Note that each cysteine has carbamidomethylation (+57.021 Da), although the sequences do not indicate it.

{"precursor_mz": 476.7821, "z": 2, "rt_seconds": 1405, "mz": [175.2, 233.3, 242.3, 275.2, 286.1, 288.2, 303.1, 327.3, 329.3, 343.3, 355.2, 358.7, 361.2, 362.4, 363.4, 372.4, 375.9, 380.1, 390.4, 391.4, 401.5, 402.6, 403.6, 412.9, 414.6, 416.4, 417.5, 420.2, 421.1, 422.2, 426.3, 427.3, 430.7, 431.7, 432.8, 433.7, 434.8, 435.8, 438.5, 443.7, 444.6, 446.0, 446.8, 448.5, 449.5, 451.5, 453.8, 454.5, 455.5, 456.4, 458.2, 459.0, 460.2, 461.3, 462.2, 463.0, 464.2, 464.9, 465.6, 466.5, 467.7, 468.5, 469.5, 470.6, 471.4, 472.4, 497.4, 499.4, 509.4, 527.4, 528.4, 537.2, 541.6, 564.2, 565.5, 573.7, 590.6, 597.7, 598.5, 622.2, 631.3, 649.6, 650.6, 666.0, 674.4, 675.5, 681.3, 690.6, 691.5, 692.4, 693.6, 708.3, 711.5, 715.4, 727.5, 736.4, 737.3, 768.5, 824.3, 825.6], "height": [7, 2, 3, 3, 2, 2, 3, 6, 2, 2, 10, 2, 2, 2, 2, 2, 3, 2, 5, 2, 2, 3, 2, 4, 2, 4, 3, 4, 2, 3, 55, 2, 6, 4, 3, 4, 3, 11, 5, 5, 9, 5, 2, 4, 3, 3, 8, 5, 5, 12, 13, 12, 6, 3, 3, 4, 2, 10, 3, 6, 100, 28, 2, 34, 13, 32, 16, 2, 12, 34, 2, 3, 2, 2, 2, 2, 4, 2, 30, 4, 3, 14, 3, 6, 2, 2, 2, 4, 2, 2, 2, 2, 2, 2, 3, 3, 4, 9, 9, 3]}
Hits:
1) QLLASHGVK, 75%
2) KLIENHAK, 10%
Different peptides fit this precursor.
Ions assigned for the first candidate: y3 (303.1); a3 (327.3); b3 (355.2); b4 (426.3); b4 isotope (427.3); parent-18^2+ (467.7); y5-18 (509.4); y5 (527.4); y5 isotope (528.4); y6 (598.5); y8 (824.3)

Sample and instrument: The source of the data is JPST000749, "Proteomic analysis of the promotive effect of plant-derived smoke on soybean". Experimental condition: organism: Glycine max (soybean). The protease here was trypsin. Note that the instrument was LTQ Orbitrap. Fragment m/z values are accurate only to about 0.5.